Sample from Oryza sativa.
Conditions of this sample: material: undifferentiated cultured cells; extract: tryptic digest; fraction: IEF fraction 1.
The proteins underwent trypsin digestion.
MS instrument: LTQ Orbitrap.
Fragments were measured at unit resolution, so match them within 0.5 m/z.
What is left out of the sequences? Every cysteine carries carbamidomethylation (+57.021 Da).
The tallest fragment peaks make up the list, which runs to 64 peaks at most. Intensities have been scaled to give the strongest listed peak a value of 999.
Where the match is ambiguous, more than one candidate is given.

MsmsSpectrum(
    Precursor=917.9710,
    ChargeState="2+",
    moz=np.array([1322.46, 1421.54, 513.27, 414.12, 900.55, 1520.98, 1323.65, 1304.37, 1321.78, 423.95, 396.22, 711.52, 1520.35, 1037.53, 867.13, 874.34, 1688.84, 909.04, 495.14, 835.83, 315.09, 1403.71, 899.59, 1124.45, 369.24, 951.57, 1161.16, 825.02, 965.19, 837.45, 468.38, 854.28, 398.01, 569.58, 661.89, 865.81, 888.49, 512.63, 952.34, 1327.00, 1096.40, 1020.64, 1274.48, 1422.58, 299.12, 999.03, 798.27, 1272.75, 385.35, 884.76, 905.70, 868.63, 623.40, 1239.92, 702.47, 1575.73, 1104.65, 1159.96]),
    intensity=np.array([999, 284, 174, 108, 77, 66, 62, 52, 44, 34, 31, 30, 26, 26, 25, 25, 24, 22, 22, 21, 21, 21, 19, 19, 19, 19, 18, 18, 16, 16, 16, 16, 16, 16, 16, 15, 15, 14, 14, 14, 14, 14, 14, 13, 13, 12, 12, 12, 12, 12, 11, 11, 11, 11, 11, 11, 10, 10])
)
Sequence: DAGAVVPTSYEALETAIK (prob. 99%)
Elemental formula: C81H131N19O29 | Calculated monoisotopic mass: 1833.9360 Da | Precursor mass error: -4.7 ppm | Matched intensity: 70% | Bonds covered: 6 of 17 | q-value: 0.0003 | Order taken from the database: D1-A4, P7-S9, E11-I17
Explained peaks: 874.34 -> y8; 1037.53 -> y9 +Y; 1322.46 -> y12 +PTS; 1421.54 -> y13 +V; 1520.98 -> y14 +V; 315.09 -> b4; 414.12 -> b5 +V; 513.27 -> b6 +V; 1688.84 -> b17; 396.22 -> b5-H2O; 495.14 -> b6-H2O; 909.04 -> precursor-H2O 2+; 1323.65 -> y12 M+1; 1422.58 -> y13 M+1